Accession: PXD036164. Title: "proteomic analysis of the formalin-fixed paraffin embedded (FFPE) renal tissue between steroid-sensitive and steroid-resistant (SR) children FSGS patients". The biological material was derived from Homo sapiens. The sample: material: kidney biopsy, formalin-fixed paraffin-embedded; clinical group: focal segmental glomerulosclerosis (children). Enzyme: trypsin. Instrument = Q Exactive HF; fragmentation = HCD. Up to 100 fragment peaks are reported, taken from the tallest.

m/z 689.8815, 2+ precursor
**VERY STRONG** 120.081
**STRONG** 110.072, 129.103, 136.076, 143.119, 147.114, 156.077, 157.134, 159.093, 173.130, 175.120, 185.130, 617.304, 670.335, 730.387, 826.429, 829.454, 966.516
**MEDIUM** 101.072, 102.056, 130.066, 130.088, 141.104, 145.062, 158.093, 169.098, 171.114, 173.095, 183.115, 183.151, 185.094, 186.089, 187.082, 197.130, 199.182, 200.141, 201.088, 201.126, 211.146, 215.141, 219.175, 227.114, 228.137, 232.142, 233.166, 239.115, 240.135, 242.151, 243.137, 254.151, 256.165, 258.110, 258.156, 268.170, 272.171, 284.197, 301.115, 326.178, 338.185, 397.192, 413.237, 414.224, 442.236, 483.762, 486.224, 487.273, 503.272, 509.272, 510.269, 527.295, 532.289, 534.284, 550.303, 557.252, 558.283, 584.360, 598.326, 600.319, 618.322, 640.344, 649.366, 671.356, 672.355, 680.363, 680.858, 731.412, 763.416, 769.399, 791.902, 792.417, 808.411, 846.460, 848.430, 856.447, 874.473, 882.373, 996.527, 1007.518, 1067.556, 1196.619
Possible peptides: not identified
Precursor neutral mass: 1377.748 Da